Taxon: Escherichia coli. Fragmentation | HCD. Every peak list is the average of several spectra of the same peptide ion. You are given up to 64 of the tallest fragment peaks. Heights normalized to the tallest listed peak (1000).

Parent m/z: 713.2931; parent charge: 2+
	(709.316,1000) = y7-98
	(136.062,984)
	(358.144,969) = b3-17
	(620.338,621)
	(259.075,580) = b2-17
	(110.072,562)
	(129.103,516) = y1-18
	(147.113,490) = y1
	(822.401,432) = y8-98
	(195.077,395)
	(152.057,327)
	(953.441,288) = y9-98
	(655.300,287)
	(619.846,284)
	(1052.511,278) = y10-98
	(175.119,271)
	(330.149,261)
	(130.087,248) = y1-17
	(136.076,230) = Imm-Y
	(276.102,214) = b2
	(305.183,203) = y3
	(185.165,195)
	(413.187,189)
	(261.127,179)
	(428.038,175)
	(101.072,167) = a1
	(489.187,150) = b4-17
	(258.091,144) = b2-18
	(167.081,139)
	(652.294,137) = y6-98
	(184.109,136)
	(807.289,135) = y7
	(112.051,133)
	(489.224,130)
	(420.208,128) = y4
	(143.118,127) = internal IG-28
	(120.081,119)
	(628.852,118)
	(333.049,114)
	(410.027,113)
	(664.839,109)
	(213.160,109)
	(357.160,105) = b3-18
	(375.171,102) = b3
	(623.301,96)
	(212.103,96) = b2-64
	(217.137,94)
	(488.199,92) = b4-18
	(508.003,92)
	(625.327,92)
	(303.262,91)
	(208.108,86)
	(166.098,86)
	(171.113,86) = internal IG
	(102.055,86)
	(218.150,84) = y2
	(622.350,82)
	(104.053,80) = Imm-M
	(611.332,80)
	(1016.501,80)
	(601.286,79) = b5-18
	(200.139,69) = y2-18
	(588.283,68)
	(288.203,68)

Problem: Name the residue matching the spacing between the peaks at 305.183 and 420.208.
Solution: Observed difference: 115.025. Matching residue: aspartate (D). Residue mass: 115.027.

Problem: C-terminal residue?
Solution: Lysine (K).

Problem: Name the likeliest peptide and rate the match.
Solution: QM(ox)VMIGYS(ph)DSAK 99%

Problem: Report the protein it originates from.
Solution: Phosphoenolpyruvate carboxylase (ppc, P00864), residues 535 to 546.

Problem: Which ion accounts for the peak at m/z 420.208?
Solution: What appears at m/z 420.208 is y4, namely the last 4 residues (DSAK), charge 1+.

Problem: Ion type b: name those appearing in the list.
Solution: b2 and b3.